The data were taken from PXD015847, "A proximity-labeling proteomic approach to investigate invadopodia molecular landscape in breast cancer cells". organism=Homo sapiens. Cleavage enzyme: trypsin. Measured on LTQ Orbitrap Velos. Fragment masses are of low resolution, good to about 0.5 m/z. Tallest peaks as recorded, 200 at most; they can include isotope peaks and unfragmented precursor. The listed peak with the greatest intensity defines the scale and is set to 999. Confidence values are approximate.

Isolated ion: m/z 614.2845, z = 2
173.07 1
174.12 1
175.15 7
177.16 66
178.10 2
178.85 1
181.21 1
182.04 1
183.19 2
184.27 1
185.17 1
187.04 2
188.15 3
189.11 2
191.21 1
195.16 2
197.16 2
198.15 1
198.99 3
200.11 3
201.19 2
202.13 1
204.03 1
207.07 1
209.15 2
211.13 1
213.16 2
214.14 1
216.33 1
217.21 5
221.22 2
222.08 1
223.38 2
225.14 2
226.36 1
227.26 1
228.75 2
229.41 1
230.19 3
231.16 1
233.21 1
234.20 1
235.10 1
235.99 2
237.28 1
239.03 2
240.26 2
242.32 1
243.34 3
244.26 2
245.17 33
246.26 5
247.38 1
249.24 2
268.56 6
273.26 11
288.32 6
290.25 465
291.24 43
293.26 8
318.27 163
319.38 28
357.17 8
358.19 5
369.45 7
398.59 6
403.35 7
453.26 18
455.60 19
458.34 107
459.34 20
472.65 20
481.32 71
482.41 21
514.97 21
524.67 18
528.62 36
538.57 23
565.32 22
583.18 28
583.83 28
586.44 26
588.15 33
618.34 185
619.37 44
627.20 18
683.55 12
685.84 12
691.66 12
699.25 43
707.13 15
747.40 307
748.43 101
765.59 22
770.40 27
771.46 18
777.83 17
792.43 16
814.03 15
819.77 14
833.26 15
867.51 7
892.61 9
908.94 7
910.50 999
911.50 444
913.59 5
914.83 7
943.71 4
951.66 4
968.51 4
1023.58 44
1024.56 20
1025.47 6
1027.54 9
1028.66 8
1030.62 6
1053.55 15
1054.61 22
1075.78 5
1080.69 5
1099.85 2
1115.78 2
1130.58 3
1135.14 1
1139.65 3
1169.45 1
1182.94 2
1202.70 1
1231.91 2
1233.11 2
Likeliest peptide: (+57.02)-FLYEC(+57.02)PWR
Confidence: fairly high, 85%
Close rivals: none of these - very low, 15%
Explained intensity: 77% | Bond coverage: 5 of 7 | Organism: Homo sapiens
Peak annotations: 458.34 y3, 618.34 y4, 747.40 y5, 910.50 y6, 1023.58 y7, 318.27 b2, 481.32 b3, 770.40 b5, 177.16 a1, 290.25 a2, 459.34 y3 M+1, 482.41 b3 M+1, 619.37 y4 M+1, 748.43 y5 M+1, 911.50 y6 M+1, 1024.56 y7 M+1